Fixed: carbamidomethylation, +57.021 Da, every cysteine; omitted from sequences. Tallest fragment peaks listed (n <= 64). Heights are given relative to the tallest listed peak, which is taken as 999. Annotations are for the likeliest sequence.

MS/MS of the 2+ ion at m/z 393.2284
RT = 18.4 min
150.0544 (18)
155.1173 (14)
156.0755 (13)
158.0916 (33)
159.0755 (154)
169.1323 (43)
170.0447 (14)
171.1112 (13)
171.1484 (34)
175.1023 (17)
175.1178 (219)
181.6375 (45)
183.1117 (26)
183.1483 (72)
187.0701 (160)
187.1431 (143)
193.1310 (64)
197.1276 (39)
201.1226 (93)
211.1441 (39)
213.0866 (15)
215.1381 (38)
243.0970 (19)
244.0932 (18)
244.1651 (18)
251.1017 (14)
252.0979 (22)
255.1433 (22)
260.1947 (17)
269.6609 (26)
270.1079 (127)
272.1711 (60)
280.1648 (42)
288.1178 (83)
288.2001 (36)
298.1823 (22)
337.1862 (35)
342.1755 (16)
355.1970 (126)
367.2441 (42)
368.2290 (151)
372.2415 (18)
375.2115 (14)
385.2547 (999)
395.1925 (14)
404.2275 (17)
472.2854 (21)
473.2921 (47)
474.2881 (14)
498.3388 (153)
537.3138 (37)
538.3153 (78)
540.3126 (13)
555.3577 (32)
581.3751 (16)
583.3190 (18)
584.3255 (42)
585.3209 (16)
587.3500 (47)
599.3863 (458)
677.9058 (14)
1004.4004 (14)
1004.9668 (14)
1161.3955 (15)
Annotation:
mz,ion
175.1178,y1 +R
288.2001,y2 +I
385.2547,y3 +P
498.3388,y4 +I
599.3863,y5 +T
187.0701,b2 +GE
288.1178,b3 +T
158.0916,y1-NH3
367.2441,y3-H2O
368.2290,y3-NH3
581.3751,y5-H2O
270.1079,b3-H2O
159.0755,a2
183.1483,internal IP-CO
187.1431,internal TI-CO
197.1276,internal TI-H2O
211.1441,internal IP
215.1381,internal TI
Best match: GETIPIR
Estimated confidence: secure, 99%
Molecular formula: C34H60N10O11
Monoisotopic mass: 784.4443 Da
Error: -2.6 ppm
Protein match: Carboxypeptidase Y-deficient protein 8 (PEP8, P40335)

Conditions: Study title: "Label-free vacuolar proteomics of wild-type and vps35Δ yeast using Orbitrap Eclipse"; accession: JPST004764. The sample derives from Saccharomyces cerevisiae. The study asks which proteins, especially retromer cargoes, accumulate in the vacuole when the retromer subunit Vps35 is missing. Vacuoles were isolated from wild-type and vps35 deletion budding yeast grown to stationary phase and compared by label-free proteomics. Vacuole isolation from stationary-phase cells; digestion with the Preomics iST kit; label-free DDA on an Orbitrap Eclipse with FAIMS (-45/-65 V); Proteome Discoverer search against UniProt yeast, 1% FDR. Enzymatic digestion was performed using trypsin. Fragmentation by HCD; spectra measured on Orbitrap Eclipse.